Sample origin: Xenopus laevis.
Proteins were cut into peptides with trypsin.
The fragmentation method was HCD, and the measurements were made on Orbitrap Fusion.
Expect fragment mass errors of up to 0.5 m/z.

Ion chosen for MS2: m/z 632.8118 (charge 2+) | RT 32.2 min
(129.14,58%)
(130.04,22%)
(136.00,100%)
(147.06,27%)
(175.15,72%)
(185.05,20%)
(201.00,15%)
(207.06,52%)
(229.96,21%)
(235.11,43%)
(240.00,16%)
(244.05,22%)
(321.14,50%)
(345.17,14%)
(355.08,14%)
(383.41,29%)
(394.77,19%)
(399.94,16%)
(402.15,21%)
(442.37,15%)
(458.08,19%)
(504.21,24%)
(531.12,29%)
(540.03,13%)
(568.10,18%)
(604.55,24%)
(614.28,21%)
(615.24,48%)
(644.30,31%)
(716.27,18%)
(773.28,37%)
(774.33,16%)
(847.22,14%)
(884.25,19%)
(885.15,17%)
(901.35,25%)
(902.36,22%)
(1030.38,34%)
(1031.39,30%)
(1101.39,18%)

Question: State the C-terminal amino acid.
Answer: Arginine, symbol R.

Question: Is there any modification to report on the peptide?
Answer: No modification to report.

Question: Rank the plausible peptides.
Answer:
- YAEQELEQVR	99%

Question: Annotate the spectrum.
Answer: {"175.15": "y1", "207.06": "a2", "235.11": "b2", "402.15": "y3", "442.37": "y7-H2O++", "531.12": "y4", "644.30": "y5", "716.27": "b6-H2O", "773.28": "y6", "774.33": "y6 isotope", "901.35": "y7", "1030.38": "y8", "1101.39": "y9"}

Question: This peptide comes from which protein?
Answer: Stromal interaction molecule 1 L homeolog isoform X1 (stim1.L, A0A8J1M6X5), residues 305 to 314; the same sequence is also encoded elsewhere (other genes: 3).

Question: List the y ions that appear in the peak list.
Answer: y1, y3, y4, y5, y6, y7, y8 and y9.